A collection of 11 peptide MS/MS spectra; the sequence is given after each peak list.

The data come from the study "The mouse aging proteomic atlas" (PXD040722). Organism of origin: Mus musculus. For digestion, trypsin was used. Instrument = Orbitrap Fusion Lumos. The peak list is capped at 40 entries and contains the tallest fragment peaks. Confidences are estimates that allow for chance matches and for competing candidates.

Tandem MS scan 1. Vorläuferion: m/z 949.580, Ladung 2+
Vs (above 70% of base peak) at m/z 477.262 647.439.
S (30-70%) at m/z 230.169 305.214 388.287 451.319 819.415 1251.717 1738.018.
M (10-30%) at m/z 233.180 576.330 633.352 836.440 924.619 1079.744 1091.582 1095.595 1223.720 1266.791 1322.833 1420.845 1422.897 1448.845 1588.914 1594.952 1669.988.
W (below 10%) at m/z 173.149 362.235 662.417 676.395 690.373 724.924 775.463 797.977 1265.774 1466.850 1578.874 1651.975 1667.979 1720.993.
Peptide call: [+304.2071]-GDVGGEK[+304.2071]PVK[+304.2071], secure
Formula: C66[13C]21H147N15[15N]6O24
Intensity explained: 54%
Source protein: Synemin (Synm, Q70IV5)
Order not fixed by the main ion series: P8-V9
Fragment assignments: 305.214 [tag ion], 362.235 [b1], 451.319 [y1], 477.262 [b2], 576.330 [b3], 633.352 [b4], 647.439 [y3], 676.395 [internal GGEK[+304.2071]], 690.373 [b5], 819.415 [b6], 1079.744 [y4], 1223.720 [a7], 1251.717 [b7], 1322.833 [y7]

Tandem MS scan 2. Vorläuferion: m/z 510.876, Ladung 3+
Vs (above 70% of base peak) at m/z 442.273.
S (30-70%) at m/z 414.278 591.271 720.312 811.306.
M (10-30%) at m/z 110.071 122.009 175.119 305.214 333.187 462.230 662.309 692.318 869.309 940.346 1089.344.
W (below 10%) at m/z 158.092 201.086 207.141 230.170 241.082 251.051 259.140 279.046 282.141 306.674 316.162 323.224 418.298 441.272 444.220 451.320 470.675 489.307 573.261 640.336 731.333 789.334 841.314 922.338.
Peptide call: [+304.2071]-HC[+45.9877]EC[+45.9877]AEEGTR, probable
Source protein: Cullin-associated NEDD8-dissociated protein 1 (Cand1, Q6ZQ38)
Fragment assignments: 110.071 [immonium H], 158.092 [y1-17], 175.119 [y1], 201.086 [internal AE], 251.051 [internal C[+45.9877]E-28], 259.140 [y2-17], 279.046 [internal C[+45.9877]E], 305.214 [tag ion], 316.162 [y3-17], 333.187 [y3], 414.278 [a1], 442.273 [b1], 444.220 [y4-18], 462.230 [y4], 470.675 [b5^2+], 573.261 [b2-18], 591.271 [b2], 662.309 [y6], 692.318 [a3], 720.312 [b3], 811.306 [y7], 841.314 [a4], 869.309 [b4], 922.338 [b5-18], 940.346 [b5], 1089.344 [y9]

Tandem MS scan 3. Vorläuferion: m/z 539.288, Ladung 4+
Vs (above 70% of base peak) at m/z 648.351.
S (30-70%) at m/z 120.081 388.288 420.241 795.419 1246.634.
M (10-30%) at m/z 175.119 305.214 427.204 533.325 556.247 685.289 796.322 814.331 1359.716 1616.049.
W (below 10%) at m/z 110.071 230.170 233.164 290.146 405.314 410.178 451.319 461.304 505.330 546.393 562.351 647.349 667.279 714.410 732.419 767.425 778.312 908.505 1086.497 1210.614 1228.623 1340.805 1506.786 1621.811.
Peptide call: [+304.2071]-DIDFLK[+304.2071]EEEHDR, secure
Formula: C82[13C]14H150N20[15N]4O31
Intensity explained: 86%
Source protein: Inosine-5'-monophosphate dehydrogenase 2 (Impdh2, P24547)
Order not fixed by the main ion series: none
Fragment assignments: 110.071 [immonium H], 120.081 [immonium F], 175.119 [y1], 290.146 [y2], 305.214 [tag ion], 410.178 [y3-17], 420.241 [b1], 427.204 [y3], 505.330 [a2], 533.325 [b2], 546.393 [internal LK[+304.2071]], 556.247 [y4], 562.351 [internal K[+304.2071]E], 648.351 [b3], 667.279 [y5-18], 685.289 [y5], 767.425 [a4], 795.419 [b4], 796.322 [y6-18], 814.331 [y6], 908.505 [b5], 1228.623 [y7-18], 1246.634 [y7], 1340.805 [b6], 1359.716 [y8], 1506.786 [y9], 1621.811 [y10]

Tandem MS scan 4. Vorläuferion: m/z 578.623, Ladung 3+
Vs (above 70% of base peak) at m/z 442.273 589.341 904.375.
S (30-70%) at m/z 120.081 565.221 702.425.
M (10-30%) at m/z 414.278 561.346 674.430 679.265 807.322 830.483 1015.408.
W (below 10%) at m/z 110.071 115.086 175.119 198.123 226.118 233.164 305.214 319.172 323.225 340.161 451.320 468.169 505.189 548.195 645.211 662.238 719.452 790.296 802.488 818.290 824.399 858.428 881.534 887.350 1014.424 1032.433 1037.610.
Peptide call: [+304.2071]-HFIQPQNPC[+45.9877]GSR, probable
Source protein: Myotilin (Myot, Q9JIF9)
Fragment assignments: 110.071 [immonium H], 120.081 [immonium F], 175.119 [y1], 198.123 [internal QP-28], 226.118 [internal QP], 305.214 [tag ion], 319.172 [y3], 340.161 [internal PQN], 414.278 [a1], 442.273 [b1], 468.169 [y4], 548.195 [y5-17], 561.346 [a2], 565.221 [y5], 589.341 [b2], 662.238 [y6-17], 674.430 [a3], 679.265 [y6], 702.425 [b3], 790.296 [y7-17], 802.488 [a4], 807.322 [y7], 830.483 [b4], 887.350 [y8-17], 904.375 [y8], 1014.424 [y9-18], 1015.408 [y9-17], 1032.433 [y9]

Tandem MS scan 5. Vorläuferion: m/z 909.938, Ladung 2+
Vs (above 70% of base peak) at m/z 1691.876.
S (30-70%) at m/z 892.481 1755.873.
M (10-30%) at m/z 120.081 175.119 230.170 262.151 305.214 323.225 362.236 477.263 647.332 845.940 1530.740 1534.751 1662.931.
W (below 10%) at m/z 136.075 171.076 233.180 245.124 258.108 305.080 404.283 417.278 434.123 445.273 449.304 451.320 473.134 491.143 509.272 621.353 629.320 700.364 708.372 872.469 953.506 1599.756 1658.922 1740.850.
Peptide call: [+304.2071]-GM[+15.9949]PTGEAM[+15.9949]VAFESR, probable
Formula: C70[13C]7H124N18[15N]2O26S2
Intensity explained: 18%
Source protein: RNA-binding protein 12 (Rbm12, Q8R4X3)
Order not fixed by the main ion series: P3-M8, V9-E12
Fragment assignments: 120.081 [immonium F], 175.119 [y1], 245.124 [y2-17], 262.151 [y2], 305.214 [tag ion], 362.236 [b1], 445.273 [b2-64], 509.272 [b2], 708.372 [y6]

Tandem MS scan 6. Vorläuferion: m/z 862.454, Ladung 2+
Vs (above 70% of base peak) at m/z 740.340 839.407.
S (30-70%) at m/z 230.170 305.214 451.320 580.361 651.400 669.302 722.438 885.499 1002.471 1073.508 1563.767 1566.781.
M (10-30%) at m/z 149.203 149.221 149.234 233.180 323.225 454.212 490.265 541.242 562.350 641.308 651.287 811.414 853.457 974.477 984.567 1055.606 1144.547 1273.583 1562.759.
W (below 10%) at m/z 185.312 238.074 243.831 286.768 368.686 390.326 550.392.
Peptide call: [+304.2071]-C[+45.9877]SQAVYAAEK[+304.2071], probable
Source protein: Cysteine and glycine-rich protein 1 (Csrp1, P97315)
Fragment assignments: 305.214 [tag ion], 451.320 [y1], 454.212 [b1], 541.242 [b2], 562.350 [y2-18], 580.361 [y2], 641.308 [a3], 651.287 [b3-18], 651.400 [y3], 669.302 [b3], 722.438 [y4], 740.340 [b4], 811.414 [a5], 839.407 [b5], 853.457 [precursor-18^2+], 885.499 [y5], 974.477 [a6], 984.567 [y6], 1002.471 [b6], 1055.606 [y7], 1073.508 [b7], 1144.547 [b8], 1273.583 [b9]

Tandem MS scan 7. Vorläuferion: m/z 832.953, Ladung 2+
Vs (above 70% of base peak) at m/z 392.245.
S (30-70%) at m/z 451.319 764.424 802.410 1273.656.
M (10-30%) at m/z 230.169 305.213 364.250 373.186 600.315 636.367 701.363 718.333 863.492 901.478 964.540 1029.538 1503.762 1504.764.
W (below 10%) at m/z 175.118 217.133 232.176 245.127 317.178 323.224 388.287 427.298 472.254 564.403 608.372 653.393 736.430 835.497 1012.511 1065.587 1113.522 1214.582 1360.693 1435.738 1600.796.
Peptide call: [+304.2071]-SPFQVTTC[+45.9877]K[+304.2071], probable
Source protein: Angiogenin (Ang, P21570)
Fragment assignments: 217.133 [internal PF-28], 245.127 [internal PF], 305.213 [tag ion], 364.250 [a1], 373.186 [internal PFQ], 392.245 [b1], 451.319 [y1], 472.254 [internal PFQV], 600.315 [y2], 608.372 [a3], 636.367 [b3], 701.363 [y3], 736.430 [a4], 764.424 [b4], 802.410 [y4], 835.497 [a5], 863.492 [b5], 901.478 [y5], 964.540 [b6], 1012.511 [y6-17], 1029.538 [y6], 1065.587 [b7], 1214.582 [b8], 1273.656 [y8]

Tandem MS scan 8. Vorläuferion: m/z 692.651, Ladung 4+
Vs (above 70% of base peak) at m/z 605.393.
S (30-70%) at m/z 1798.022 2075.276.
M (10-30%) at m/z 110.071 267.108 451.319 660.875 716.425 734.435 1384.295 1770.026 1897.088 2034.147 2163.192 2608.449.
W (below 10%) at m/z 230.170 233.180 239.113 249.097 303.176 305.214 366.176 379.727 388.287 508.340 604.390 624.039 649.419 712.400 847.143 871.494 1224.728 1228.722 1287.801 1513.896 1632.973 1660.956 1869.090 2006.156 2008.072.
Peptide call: [+304.2071]-RAPEPK[+304.2071]PEFHVHEPGK[+304.2071], secure
Formula: C108[13C]21H202N28[15N]6O32
Intensity explained: 74%
Source protein: Titin (Ttn, A2ASS6)
Order not fixed by the main ion series: R1-E4, P5-K6, P7-E8
Fragment assignments: 110.071 [immonium H], 239.113 [internal HE-28], 249.097 [internal HE-18], 267.108 [internal HE], 305.214 [tag ion], 366.176 [internal VHE], 379.727 [b4^2+], 451.319 [y1], 508.340 [y2], 605.393 [y3], 716.425 [y4-18], 734.435 [y4], 871.494 [y5], 1287.801 [b6], 1384.295 [precursor^2+], 1513.896 [b8], 1632.973 [a9], 1660.956 [b9], 1770.026 [a10], 1798.022 [b10], 1869.090 [a11], 1897.088 [b11], 2006.156 [a12], 2034.147 [b12], 2163.192 [b13]

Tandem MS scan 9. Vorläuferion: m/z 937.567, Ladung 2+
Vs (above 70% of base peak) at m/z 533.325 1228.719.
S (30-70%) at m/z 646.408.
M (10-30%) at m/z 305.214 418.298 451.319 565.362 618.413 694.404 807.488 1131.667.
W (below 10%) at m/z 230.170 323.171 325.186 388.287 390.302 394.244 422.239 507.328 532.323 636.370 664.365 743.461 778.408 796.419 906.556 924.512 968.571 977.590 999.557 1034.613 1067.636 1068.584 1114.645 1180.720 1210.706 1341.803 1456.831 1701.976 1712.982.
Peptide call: [+304.2071]-IDIPPGAVLENK[+304.2071], secure
Formula: C73[13C]14H146N16[15N]4O24
Intensity explained: 89%
Source protein: UTP--glucose-1-phosphate uridylyltransferase (Ugp2, Q91ZJ5)
Order not fixed by the main ion series: none
Fragment assignments: 305.214 [tag ion], 323.171 [internal PPGA], 325.186 [internal PGAV], 390.302 [a1], 418.298 [b1], 422.239 [internal PPGAV], 451.319 [y1], 533.325 [b2], 565.362 [y2], 618.413 [a3], 646.408 [b3], 694.404 [y3], 743.461 [b4], 807.488 [y4], 906.556 [y5], 968.571 [b7], 977.590 [y6], 1034.613 [y7], 1067.636 [b8], 1114.645 [y8-17], 1131.667 [y8], 1180.720 [b9], 1210.706 [y9-18], 1228.719 [y9], 1341.803 [y10], 1456.831 [y11]

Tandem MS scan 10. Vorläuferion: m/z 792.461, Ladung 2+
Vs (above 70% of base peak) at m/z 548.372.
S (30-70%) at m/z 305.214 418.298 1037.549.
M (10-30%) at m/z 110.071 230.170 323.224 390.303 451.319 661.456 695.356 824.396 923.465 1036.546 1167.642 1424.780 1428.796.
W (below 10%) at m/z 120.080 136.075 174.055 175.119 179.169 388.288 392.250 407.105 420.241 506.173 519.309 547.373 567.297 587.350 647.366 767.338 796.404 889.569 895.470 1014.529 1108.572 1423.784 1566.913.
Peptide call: [+304.2071]-IC[+45.9877]QEVLPK[+304.2071], probable
Source protein: Protein NipSnap homolog 2 (Nipsnap2, O55126)
Fragment assignments: 305.214 [tag ion], 390.303 [a1], 407.105 [internal C[+45.9877]QE], 418.298 [b1], 451.319 [y1], 506.173 [internal C[+45.9877]QEV], 548.372 [y2], 567.297 [b2], 661.456 [y3], 695.356 [b3], 796.404 [a4], 824.396 [b4], 889.569 [y5], 895.470 [a5], 923.465 [b5], 1036.546 [b6]

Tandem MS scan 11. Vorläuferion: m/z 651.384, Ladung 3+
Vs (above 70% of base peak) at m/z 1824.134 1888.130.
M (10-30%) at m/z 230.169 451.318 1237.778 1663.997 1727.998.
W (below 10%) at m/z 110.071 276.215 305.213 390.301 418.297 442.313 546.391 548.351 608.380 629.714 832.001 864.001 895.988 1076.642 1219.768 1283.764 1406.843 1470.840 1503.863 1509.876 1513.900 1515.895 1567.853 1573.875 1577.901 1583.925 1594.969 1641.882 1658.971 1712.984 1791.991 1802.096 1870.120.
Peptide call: [+304.2071]-LM[+15.9949]VEM[+15.9949]EK[+304.2071]K[+304.2071], probable
Formula: C67[13C]21H153N13[15N]6O24S2
Intensity explained: 9%
Source protein: Creatine kinase M-type (Ckm, P07310)
Order not fixed by the main ion series: M2-E6
Fragment assignments: 305.213 [tag ion], 390.301 [a1], 418.297 [b1], 442.313 [y2^2+], 451.318 [y1], 1470.840 [y7-64]